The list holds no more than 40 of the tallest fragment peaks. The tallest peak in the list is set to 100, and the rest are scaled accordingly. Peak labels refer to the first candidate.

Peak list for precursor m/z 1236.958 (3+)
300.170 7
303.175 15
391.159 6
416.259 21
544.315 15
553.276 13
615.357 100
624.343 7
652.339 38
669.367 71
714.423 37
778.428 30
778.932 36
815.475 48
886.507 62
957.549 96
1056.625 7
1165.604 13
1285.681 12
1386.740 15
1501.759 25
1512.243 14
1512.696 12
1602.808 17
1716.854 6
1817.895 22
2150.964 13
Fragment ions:
b2	300.17
y2	303.18
y3	416.26
y4	544.32
b5-NH3	553.28
y5	615.36
b6-NH3	652.34
b6	669.37
y6	714.42
y7	815.48
y8	886.51
y9	957.55
y10	1056.63
b12	1165.60
y12	1285.68
y13	1386.74
y14	1501.76
y30-NH3 2+	1512.24
y15	1602.81
y16	1716.85
y17	1817.90
Possible identities:
1) IWVGNVPVGGDAPIAVQSMTNTDTNDVAATVAQIQR	high
Mods: none
Calculated monoisotopic mass: 3707.8577 Da
Taxon: Pseudomonas putida
Neutral mass: 3707.852 Da

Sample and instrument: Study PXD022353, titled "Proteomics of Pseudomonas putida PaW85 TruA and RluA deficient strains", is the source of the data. The sample under study is from Pseudomonas putida KT2440. Conditions of this sample: strain: PaW85 (KT2440 isogenic); material: whole cells; genotype: wild type; medium: M9 glucose + casamino acids; time: mid-log phase. Digestion of the proteins employed trypsin. MS instrument: LTQ Orbitrap XL.